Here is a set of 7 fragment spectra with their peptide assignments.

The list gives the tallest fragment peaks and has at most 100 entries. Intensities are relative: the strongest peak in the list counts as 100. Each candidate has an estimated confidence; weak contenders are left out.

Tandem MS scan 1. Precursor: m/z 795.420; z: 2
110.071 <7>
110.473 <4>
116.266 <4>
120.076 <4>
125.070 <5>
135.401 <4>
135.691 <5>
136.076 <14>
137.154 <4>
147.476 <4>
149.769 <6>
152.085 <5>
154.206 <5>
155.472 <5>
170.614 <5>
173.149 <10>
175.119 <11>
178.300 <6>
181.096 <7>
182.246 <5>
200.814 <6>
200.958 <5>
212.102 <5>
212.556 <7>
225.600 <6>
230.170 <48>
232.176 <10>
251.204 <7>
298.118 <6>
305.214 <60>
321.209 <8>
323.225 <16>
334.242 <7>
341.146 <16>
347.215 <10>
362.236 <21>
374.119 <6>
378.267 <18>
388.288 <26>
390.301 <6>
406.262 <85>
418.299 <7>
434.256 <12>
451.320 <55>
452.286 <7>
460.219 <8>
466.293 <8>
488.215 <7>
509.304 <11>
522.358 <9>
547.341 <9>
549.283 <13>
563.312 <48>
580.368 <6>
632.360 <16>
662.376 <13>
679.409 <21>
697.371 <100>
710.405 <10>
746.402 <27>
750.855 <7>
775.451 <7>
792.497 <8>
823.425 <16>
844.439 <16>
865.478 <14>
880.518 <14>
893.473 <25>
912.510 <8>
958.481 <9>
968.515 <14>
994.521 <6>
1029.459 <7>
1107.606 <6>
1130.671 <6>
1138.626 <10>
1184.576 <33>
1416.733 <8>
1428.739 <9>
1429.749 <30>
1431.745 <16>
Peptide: [+304.2071]-TPENFPC[+45.9877]K[+304.2071] 0.90
Protein: Plasminogen (Plg, P20918) | Organism: Mus musculus
Ion assignments:
* 305.214 = whole tag
* 341.146 = internal PEN
* 378.267 = a1
* 406.262 = b1
* 451.320 = y1
* 488.215 = internal PENF
* 632.360 = b3
* 697.371 = y3
* 746.402 = b4
* 844.439 = y4
* 865.478 = a5
* 893.473 = b5
* 958.481 = y5
* 1184.576 = y7

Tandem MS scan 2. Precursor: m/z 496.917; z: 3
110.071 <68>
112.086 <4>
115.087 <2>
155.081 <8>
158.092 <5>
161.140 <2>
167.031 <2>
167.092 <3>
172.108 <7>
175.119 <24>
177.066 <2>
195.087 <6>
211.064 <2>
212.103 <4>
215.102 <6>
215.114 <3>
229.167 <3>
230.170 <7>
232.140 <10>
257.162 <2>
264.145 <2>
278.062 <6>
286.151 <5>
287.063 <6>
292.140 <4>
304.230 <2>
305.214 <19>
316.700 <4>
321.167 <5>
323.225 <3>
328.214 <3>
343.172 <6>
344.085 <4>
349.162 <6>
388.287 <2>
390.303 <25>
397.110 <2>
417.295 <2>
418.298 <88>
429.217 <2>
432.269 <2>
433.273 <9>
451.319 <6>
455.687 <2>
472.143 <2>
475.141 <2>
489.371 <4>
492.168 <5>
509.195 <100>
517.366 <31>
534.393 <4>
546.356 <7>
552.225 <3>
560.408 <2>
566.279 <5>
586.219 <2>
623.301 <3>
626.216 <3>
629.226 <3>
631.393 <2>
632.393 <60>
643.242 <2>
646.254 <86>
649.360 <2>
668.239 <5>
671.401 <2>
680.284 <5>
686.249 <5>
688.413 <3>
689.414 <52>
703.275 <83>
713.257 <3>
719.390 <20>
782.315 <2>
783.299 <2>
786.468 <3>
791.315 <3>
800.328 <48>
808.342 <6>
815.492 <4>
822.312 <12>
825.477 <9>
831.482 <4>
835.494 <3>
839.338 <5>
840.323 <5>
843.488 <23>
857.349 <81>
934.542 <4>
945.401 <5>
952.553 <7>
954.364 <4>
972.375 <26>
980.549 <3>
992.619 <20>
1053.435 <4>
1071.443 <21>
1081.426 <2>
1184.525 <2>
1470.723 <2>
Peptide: [+304.2071]-LVDGPGHC[+45.9877]QGR 0.90
Protein: CD5 antigen-like (Cd5l, Q9QWK4) | Organism: Mus musculus
Ion assignments:
* 110.071 = H immonium
* 112.086 = R-NH3 immonium
* 155.081 = internal GP
* 158.092 = y1-NH3
* 167.092 = internal GH-CO
* 175.119 = y1
* 195.087 = internal GH
* 212.103 = internal GPG
* 215.102 = internal VD
* 215.114 = y2-NH3
* 232.140 = y2
* 278.062 = internal C[+45.9877]Q
* 287.063 = internal HC[+45.9877]
* 292.140 = internal PGH
* 305.214 = whole tag
* 343.172 = y3-NH3
* 344.085 = internal GHC[+45.9877]
* 349.162 = internal GPGH
* 390.303 = a1
* 418.298 = b1
* 472.143 = internal GHC[+45.9877]Q
* 489.371 = a2
* 492.168 = y4-NH3
* 509.195 = y4
* 517.366 = b2
* 626.216 = internal PGHC[+45.9877]QG
* 629.226 = y5-NH3
* 632.393 = b3
* 646.254 = y5
* 671.401 = b4-H2O
* 686.249 = y6-NH3
* 689.414 = b4
* 703.275 = y6
* 783.299 = y7-NH3
* 786.468 = b5
* 800.328 = y7
* 815.492 = a6
* 825.477 = b6-H2O
* 840.323 = y8-NH3
* 843.488 = b6
* 857.349 = y8
* 952.553 = a7
* 954.364 = y9-H2O
* 972.375 = y9
* 980.549 = b7
* 1053.435 = y10-H2O
* 1071.443 = y10

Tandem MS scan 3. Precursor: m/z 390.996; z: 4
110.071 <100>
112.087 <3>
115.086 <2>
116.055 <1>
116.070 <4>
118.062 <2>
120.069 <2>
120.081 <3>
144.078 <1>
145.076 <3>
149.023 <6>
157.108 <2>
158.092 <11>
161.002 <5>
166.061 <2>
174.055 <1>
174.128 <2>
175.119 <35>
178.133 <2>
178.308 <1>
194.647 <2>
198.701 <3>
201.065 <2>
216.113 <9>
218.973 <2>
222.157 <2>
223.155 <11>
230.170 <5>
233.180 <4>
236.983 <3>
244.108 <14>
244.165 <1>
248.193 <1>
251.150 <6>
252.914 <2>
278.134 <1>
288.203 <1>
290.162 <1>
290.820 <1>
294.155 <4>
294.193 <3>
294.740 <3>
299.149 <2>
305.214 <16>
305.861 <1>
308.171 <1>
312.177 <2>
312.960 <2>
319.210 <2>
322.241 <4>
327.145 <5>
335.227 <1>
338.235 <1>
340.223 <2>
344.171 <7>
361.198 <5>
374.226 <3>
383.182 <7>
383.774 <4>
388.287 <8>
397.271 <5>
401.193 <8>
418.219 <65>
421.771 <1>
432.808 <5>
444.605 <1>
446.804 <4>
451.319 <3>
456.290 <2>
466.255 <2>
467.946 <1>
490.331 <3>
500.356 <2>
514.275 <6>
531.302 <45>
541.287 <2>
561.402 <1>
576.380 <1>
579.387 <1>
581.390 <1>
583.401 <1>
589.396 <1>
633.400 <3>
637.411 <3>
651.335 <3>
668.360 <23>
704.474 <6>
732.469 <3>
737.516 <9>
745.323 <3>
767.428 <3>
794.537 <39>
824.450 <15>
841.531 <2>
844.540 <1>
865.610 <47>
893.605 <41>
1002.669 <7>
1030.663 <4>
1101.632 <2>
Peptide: [TMTpro]-K[TMTpro]GVHIGWR 0.99
Mods: a TMTpro tag on the N-terminus and a TMTpro tag on K1 | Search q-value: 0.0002 | Protein: von Willebrand factor (Vwf, Q8CIZ8) | Organism: Mus musculus | Stretches of unproven order: none
Ion assignments:
* 110.071 = H immonium
* 112.087 = R-NH3 immonium
* 157.108 = y1-H2O
* 158.092 = y1-NH3
* 175.119 = y1
* 216.113 = internal GW-CO
* 223.155 = internal HI-CO
* 244.108 = internal GW
* 251.150 = internal HI
* 294.155 = internal GVH
* 305.214 = whole tag
* 308.171 = internal HIG
* 344.171 = y2-NH3
* 361.198 = y2
* 401.193 = y3-NH3
* 418.219 = y3
* 514.275 = y4-NH3
* 531.302 = y4
* 651.335 = y5-NH3
* 668.360 = y5
* 737.516 = b1
* 767.428 = y6
* 794.537 = b2
* 824.450 = y7
* 865.610 = a3
* 893.605 = b3
* 1002.669 = a4
* 1030.663 = b4

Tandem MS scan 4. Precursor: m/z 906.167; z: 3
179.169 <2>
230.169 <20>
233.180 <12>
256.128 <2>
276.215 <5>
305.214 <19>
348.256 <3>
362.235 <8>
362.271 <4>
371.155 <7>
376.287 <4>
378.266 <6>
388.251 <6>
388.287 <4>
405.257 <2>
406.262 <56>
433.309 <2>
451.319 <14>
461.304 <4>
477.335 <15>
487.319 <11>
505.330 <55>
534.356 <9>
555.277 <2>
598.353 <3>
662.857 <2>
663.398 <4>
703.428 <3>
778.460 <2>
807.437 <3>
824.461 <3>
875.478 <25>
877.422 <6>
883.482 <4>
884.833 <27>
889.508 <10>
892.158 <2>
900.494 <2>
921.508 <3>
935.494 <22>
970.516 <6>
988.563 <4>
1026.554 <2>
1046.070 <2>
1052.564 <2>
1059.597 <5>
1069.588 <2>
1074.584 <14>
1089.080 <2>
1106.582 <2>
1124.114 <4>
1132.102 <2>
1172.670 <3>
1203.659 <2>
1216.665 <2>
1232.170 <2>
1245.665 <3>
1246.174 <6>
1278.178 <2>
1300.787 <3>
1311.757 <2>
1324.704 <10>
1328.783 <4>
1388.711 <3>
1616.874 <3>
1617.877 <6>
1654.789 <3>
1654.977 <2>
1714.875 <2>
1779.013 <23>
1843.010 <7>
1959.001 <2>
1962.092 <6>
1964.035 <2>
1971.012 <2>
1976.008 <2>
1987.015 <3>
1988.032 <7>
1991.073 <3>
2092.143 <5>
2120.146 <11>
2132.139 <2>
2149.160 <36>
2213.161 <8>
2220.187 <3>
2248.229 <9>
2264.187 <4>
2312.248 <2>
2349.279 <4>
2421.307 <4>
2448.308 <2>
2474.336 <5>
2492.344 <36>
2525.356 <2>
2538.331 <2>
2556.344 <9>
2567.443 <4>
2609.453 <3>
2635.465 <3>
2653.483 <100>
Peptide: [TMTpro]-TVPTGDLALRPGTVSGYEM[Oxidation]K[TMTpro] 0.99
Mods: a TMTpro tag on the N-terminus, oxidation on M19 and a TMTpro tag on K20 | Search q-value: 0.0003 | Protein: Periaxin (Prx, O55103) | Organism: Mus musculus | Stretches of unproven order: P3-T4, G5-D6, L9-R10, P11-E18
Ion assignments:
* 256.128 = internal PTG
* 305.214 = whole tag
* 371.155 = internal PTGD
* 378.266 = a1
* 406.262 = b1
* 433.309 = y1-H2O
* 451.319 = y1
* 477.335 = a2
* 487.319 = b2-H2O
* 505.330 = b2
* 534.356 = y2-CH4SO
* 555.277 = internal PTGDLA
* 598.353 = y2
* 663.398 = y3-CH4SO
* 703.428 = b4
* 875.478 = b6
* 883.482 = y5-CH4SO
* 884.833 = parent-CH4SO+++
* 889.508 = y14-CH4SO++
* 900.494 = parent-NH3+++
* 921.508 = y14++
* 970.516 = y15-NH3++
* 988.563 = b7
* 1059.597 = b8
* 1069.588 = y7-CH4SO
* 1074.584 = y18-CH4SO++
* 1106.582 = y18++
* 1300.787 = a10
* 1311.757 = b10-NH3
* 1324.704 = y10-CH4SO
* 1328.783 = b10
* 1388.711 = y10

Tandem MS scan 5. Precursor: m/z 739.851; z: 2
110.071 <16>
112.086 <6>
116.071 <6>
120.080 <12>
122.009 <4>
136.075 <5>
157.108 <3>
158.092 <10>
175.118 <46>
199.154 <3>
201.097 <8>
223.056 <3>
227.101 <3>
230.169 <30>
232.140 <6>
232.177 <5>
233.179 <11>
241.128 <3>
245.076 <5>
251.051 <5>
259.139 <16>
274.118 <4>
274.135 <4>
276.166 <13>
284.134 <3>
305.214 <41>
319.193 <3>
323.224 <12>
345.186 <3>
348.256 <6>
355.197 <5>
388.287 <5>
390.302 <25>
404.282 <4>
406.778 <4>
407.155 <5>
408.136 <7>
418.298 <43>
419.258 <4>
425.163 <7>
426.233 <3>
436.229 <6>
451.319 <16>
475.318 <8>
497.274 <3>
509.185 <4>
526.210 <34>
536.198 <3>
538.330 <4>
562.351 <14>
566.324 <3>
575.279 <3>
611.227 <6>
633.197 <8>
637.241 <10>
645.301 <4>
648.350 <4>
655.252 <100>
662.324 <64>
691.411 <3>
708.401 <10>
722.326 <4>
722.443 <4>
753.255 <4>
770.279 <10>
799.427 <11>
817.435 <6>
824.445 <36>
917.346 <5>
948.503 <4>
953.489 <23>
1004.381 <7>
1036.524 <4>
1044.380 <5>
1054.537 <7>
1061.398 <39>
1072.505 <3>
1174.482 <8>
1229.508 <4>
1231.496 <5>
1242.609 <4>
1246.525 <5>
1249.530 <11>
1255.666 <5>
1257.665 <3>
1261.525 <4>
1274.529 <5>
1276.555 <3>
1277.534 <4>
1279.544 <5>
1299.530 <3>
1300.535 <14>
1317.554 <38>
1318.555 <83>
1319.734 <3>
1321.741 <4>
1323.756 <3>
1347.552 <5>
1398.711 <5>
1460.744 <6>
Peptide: [+304.2071]-IGSFDETC[+45.9877]TR 0.90
Ion assignments:
* 112.086 = R-NH3 immonium
* 120.080 = F immonium
* 157.108 = y1-H2O
* 158.092 = y1-NH3
* 175.118 = y1
* 223.056 = internal TC[+45.9877]-CO
* 245.076 = internal DE
* 251.051 = internal TC[+45.9877]
* 259.139 = y2-NH3
* 276.166 = y2
* 305.214 = whole tag
* 390.302 = a1
* 407.155 = y3-H2O
* 408.136 = y3-NH3
* 418.298 = b1
* 425.163 = y3
* 475.318 = b2
* 509.185 = y4-NH3
* 526.210 = y4
* 562.351 = b3
* 637.241 = y5-H2O
* 655.252 = y5
* 691.411 = b4-H2O
* 753.255 = y6-NH3
* 770.279 = y6
* 824.445 = b5
* 917.346 = y7
* 953.489 = b6
* 1004.381 = y8
* 1036.524 = b7-H2O
* 1044.380 = y9-NH3
* 1054.537 = b7
* 1061.398 = y9

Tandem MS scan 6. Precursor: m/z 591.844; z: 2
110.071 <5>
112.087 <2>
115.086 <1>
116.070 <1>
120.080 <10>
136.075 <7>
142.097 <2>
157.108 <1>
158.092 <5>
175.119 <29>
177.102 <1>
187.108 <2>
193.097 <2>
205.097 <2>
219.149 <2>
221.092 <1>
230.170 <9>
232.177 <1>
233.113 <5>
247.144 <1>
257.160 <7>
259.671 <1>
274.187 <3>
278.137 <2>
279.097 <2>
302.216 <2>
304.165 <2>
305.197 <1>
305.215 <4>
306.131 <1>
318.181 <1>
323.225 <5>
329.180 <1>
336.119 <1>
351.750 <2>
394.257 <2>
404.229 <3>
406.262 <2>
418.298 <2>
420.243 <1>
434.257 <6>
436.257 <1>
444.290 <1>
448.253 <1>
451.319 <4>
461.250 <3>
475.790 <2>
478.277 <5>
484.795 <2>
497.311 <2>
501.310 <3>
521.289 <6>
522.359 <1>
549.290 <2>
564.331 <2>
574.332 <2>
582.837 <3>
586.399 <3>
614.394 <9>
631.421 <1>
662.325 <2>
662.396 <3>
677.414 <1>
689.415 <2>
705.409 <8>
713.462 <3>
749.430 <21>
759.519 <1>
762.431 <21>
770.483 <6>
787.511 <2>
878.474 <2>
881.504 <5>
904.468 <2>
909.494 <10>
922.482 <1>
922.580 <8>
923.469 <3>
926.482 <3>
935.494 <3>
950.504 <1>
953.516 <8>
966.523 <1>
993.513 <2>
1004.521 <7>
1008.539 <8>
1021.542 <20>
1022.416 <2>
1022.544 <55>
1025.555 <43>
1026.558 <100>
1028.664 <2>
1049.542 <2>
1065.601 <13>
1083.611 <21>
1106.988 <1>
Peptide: [TMTpro]-ESAIGFVR 0.99
Mods: a TMTpro tag on the N-terminus | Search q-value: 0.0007 | Protein: Lactotransferrin (Ltf, P08071) | Organism: Mus musculus | Stretches of unproven order: A3-I4
Ion assignments:
* 112.087 = R-NH3 immonium
* 120.080 = F immonium
* 157.108 = y1-H2O
* 158.092 = y1-NH3
* 175.119 = y1
* 257.160 = y2-NH3
* 274.187 = y2
* 304.165 = internal GFV
* 305.215 = whole tag
* 318.181 = internal IGF
* 329.180 = internal SAIG
* 404.229 = y3-NH3
* 406.262 = a1
* 434.257 = b1
* 461.250 = y4-NH3
* 478.277 = y4
* 521.289 = b2
* 564.331 = a3
* 574.332 = y5-NH3
* 582.837 = parent-H2O++
* 662.396 = y6
* 677.414 = a4
* 705.409 = b4
* 749.430 = y7
* 762.431 = b5
* 881.504 = a6
* 909.494 = b6

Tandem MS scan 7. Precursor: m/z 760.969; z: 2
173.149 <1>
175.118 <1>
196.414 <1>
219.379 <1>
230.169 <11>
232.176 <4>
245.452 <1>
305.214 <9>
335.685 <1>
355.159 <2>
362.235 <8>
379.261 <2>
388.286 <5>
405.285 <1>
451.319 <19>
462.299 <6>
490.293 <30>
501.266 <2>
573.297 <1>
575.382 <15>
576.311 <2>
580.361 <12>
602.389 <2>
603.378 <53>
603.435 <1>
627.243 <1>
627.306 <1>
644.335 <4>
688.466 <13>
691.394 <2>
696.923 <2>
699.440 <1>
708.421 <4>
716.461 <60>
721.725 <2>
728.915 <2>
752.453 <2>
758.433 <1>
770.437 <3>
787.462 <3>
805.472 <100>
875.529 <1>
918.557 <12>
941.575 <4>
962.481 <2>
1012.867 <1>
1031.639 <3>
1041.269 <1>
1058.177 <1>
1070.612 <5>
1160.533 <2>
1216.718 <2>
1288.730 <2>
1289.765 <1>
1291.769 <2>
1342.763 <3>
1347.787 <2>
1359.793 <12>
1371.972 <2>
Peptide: [TMTpro]-GQLLPQEK[TMTpro] 0.99
Mods: a TMTpro tag on the N-terminus and a TMTpro tag on K8 | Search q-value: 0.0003 | Protein: Immunoglobulin heavy constant mu (Ighm, P01872) | Organism: Mus musculus | Stretches of unproven order: none
Ion assignments:
* 305.214 = whole tag
* 355.159 = internal PQE
* 362.235 = b1
* 451.319 = y1
* 462.299 = a2
* 490.293 = b2
* 575.382 = a3
* 580.361 = y2
* 603.378 = b3
* 688.466 = a4
* 691.394 = y3-NH3
* 699.440 = b4-NH3
* 708.421 = y3
* 716.461 = b4
* 752.453 = parent-NH3++
* 787.462 = y4-H2O
* 805.472 = y4
* 918.557 = y5
* 941.575 = b6
* 1031.639 = y6
* 1070.612 = b7

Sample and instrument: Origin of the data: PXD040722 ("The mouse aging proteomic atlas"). Source species: Mus musculus. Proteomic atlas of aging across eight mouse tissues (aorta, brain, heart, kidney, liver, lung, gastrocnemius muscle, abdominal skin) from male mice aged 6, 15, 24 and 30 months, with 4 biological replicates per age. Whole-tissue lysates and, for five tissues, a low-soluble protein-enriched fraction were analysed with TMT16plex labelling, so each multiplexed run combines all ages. Proteins were cut into peptides with trypsin. Which instrument? Orbitrap Fusion Lumos.